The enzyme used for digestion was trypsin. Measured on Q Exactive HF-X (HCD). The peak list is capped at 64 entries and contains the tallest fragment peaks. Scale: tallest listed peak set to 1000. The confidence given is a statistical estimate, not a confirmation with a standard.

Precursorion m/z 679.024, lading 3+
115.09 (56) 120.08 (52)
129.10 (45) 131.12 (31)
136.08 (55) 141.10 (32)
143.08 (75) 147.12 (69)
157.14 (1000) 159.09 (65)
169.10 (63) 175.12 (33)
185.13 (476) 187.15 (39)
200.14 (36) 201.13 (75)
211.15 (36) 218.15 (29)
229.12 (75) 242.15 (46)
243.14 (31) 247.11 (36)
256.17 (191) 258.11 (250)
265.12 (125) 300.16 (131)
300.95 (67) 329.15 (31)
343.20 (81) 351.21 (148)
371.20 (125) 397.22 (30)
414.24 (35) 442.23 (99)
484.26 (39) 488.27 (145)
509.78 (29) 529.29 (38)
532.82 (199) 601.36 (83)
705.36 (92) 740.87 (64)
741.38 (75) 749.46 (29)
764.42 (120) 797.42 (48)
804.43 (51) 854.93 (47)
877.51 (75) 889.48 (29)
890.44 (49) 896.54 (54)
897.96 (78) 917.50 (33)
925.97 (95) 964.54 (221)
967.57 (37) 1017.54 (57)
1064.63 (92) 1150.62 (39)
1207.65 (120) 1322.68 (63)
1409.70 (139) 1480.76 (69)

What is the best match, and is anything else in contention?
AIAADLASDGWSLYLHGFK
Reliability: very high
Not ruled out: none

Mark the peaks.
157.14 a(2) | 185.13 b(2) | 258.11 AAD internal | 964.54 y(8) | 256.17 b(3) | 351.21 y(3) | 488.27 y(4) | 1409.70 y(12) | 300.16 ADL internal | 371.20 IAAD internal | 764.42 y(6) | 1207.65 y(10) | 442.23 b(5) | 925.97 y(17)^2 | 705.36 y(12)^2 | 601.36 y(5) | 229.12 DL internal | 201.13 SL internal | 877.51 y(7) | 143.08 AA internal | 741.38 y(13)^2 isotope | 147.12 y(1) | 1480.76 y(13) | 159.09 imm(W) | 740.87 y(13)^2 | 1322.68 y(11) | 115.09 AA-CO internal | 136.08 imm(Y) | 120.08 imm(F) | 890.44 y(16)^2 | 797.42 y(14)^2 | 854.93 y(15)^2 | 129.10 y(1)-H2O | 1150.62 y(9) | 414.24 a(5)

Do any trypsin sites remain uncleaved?
None were missed.